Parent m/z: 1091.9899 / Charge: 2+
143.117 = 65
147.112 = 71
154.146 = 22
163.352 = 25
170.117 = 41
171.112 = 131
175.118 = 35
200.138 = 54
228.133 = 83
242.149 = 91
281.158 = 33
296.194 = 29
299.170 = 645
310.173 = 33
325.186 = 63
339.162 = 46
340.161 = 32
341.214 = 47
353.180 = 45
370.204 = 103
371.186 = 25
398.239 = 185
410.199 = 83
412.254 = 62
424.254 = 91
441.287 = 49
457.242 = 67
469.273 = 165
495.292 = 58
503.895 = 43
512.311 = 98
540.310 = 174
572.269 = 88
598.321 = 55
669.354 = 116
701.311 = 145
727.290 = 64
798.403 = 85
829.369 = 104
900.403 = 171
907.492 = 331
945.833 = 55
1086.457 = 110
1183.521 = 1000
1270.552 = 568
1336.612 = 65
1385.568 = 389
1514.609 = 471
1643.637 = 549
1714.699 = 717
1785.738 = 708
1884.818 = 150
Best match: GLQVAAEEDSPGEAQEDFYK (prob. 99%)
Elemental formula: C94H139N23O37
Mass error: -2.3 ppm
Bonds covered: 17 of 19
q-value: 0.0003
Observed mass: 2181.965 Da
Stretches of unproven order: G1-L2, G12-E13
Interpreted peaks:
143.117 = 65 "a(2)"
147.112 = 71 "y(1)"
154.146 = 22 "none"
163.352 = 25 "none"
170.117 = 41 "none"
171.112 = 131 "b(2)"
175.118 = 35 "none"
200.138 = 54 "int QV-CO"
228.133 = 83 "int QV"
242.149 = 91 "int LQ"
281.158 = 33 "b(3)-H2O"
296.194 = 29 "none"
299.170 = 645 "b(3)"
310.173 = 33 "y(2)"
325.186 = 63 "none"
339.162 = 46 "none"
340.161 = 32 "none"
341.214 = 47 "int LQV"
353.180 = 45 "none"
370.204 = 103 "int QVAA"
371.186 = 25 "none"
398.239 = 185 "b(4)"
410.199 = 83 "none"
412.254 = 62 "int LQVA"
424.254 = 91 "none"
441.287 = 49 "none"
457.242 = 67 "y(3)"
469.273 = 165 "b(5)"
495.292 = 58 "none"
503.895 = 43 "none"
512.311 = 98 "none"
540.310 = 174 "b(6)"
572.269 = 88 "y(4)"
598.321 = 55 "none"
669.354 = 116 "b(7)"
701.311 = 145 "y(5)"
727.290 = 64 "none"
798.403 = 85 "b(8)"
829.369 = 104 "y(6)"
900.403 = 171 "y(7)"
907.492 = 331 "none"
945.833 = 55 "none"
1086.457 = 110 "y(9)"
1183.521 = 1000 "y(10)"
1270.552 = 568 "y(11)"
1336.612 = 65 "none"
1385.568 = 389 "y(12)"
1514.609 = 471 "y(13)"
1643.637 = 549 "none"
1714.699 = 717 "y(15)"
1785.738 = 708 "y(16)"
1884.818 = 150 "y(17)"

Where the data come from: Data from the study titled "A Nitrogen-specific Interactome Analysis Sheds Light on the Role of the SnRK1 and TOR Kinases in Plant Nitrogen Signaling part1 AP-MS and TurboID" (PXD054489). The origin of the sample is Arabidopsis thaliana. Sample details: strain: PSB-D cell culture; material: cell suspension culture cells. The digestion used trypsin. Mass spectrometer used: Q Exactive.